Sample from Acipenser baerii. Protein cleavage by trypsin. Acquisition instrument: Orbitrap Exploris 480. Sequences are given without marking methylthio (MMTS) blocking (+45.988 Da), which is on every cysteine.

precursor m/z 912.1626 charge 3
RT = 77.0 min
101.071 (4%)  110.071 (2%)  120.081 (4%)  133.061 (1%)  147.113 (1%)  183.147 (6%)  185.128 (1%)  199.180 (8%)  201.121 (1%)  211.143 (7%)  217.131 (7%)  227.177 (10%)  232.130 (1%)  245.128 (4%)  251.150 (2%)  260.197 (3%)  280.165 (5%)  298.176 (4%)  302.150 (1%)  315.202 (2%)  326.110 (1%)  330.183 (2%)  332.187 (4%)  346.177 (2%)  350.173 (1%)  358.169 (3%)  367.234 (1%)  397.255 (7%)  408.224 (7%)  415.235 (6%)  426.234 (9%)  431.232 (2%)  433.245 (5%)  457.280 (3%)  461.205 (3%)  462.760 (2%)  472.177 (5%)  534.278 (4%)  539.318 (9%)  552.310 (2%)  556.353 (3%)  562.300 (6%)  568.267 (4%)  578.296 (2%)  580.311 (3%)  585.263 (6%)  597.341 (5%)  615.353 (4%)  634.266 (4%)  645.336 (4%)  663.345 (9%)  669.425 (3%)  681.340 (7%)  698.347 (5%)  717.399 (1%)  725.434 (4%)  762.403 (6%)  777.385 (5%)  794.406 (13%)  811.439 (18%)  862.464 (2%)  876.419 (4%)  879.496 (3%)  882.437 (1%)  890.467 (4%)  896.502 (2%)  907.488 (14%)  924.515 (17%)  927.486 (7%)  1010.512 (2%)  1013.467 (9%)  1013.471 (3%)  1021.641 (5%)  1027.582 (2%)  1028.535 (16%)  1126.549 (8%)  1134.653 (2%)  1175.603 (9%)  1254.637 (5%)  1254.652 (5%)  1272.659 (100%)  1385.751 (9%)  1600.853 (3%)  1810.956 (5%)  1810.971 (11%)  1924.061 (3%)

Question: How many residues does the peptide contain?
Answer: The peptide has 25 residues.

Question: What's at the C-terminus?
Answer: The residue is lysine (K).

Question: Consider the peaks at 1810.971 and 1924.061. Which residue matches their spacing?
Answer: With a residue mass of 113.084, leucine or isoleucine (L/I) matches the gap of 113.090.

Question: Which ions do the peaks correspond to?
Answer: y1 +K 147.113 | y2 +I 260.197 | y3 +H 397.255 | y7 725.434 | y9 +DS 927.486 | y10 +T 1028.535 | y11 +F 1175.603 | y12 +P 1272.659 | y13 +L 1385.751 | y15 +SQ 1600.853 | y17 +PL 1810.971 | y18 +I 1924.061 | y23++ 1254.652 | b2 +LL 227.177 | b7 811.439 | b8 +I 924.515 | b10 +PL 1134.653 | y10-H2O 1010.512 | b7-NH3 794.406 | b8-NH3 907.488 | a2 199.180 | internal AI 185.128 | internal IP 211.143 | internal PF 245.128 | internal IH 251.150 | internal PLS-H2O 280.165 | internal PLS 298.176 | internal PFT 346.177 | internal PLSQ 426.234 | internal PFTD 461.205 | internal NNNE 472.177 | internal PLSQL 539.318 | immonium Q 101.071 | immonium H 110.071 | immonium F 120.081

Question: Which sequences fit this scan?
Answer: LLINNNEIPLSQLPFTDSSGAIHIK
Match probability: 99%
Other candidates: nothing close